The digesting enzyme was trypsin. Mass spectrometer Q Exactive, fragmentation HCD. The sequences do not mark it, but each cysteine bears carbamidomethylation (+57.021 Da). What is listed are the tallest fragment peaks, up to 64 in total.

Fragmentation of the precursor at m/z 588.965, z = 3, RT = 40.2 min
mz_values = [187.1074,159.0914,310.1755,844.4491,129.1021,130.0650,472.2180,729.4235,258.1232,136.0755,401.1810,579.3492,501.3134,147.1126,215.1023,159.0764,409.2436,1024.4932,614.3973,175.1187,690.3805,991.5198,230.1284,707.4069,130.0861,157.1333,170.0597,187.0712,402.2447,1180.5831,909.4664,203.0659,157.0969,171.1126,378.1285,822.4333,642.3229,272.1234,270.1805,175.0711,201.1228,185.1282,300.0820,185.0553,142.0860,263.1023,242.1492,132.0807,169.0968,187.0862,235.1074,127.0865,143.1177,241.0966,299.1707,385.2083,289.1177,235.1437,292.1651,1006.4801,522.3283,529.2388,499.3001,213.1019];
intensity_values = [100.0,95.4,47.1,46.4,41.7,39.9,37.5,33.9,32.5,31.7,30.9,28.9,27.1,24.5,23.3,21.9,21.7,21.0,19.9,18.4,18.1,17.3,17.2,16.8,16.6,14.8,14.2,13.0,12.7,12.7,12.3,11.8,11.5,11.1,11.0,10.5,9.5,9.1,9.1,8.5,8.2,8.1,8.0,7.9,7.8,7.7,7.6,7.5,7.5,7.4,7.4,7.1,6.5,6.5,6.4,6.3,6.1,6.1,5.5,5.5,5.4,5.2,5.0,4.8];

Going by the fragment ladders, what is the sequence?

Precursor record: m/z 588.965 | charge 3+ | neutral mass 1763.873 Da.

y series, C-terminal end first, starting from the mass of water plus a proton (19.018):
y1 147.1126: +128.0948 = K
y2 310.1755: +163.0629 = Y
y3 409.2436: +99.0681 = V
y4 522.3283: +113.0847 = L/I
y5 579.3492: +57.0209 = G
y6 707.4069: +128.0577 = Q
y7 822.4333: +115.0264 = D
y8 909.4664: +87.0331 = S
y9 1024.4932: +115.0268 = D
y? 1180.5831: +156.0899 = a gap that could be R, or G + V
The last y ion falls 584.30 short of MH+, which corresponds to unidentified residues

b ladder as read from the N-terminus, with a proton (1.007) as the base:
b2 215.1023: +214.0950 = a gap that could be D + V
b3 401.1810: +186.0787 = W
b4 472.2180: +71.0370 = A
b6 642.3229: +170.1049 = a gap that could be A + V, or G + L/I

Joining the ladders at b 472.2180 and y 1180.5831: 113.09 = L/I
Joining the ladders at b 642.3229 and y 1180.5831: 57.02 = G
Joining the ladders at b 642.3229 and y 1024.4932: 99.07 = V

These singly charged ions give only part of the sequence: [214.0950 Da]WALGVDSDQGLVYK. L is written for L/I.

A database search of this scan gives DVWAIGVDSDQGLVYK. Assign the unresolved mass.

- DV: calculated 214.095, observed 214.0950
Calculated mass 1763.873 Da; observed 1763.873 Da.

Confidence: almost certain
Peaks accounted for:
y1-H2O	129.1021
y1-NH3	130.0861
imm. Y	136.0755
internal IG-CO	143.1177
y1	147.1126
internal GV	157.0969
internal AI-CO	157.1333
imm. W	159.0914
internal IG	171.1126
internal DS-CO	175.0711
internal DS-H2O	185.0553
internal AI	185.1282
a2	187.1074
internal DS	203.0659
b2	215.1023
internal WA-CO	230.1284
internal AIG	242.1492
internal WA	258.1232
internal IGV	270.1805
internal GVD	272.1234
y2-H2O	292.1651
internal QGL	299.1707
y2	310.1755
internal IGVD	385.2083
b3	401.1810
y3	409.2436
b4	472.2180
y4	522.3283
y5	579.3492
b6	642.3229
y6-NH3	690.3805
y6	707.4069
y7	822.4333
y8	909.4664
y9-H2O	1006.4801
y9	1024.4932
y11	1180.5831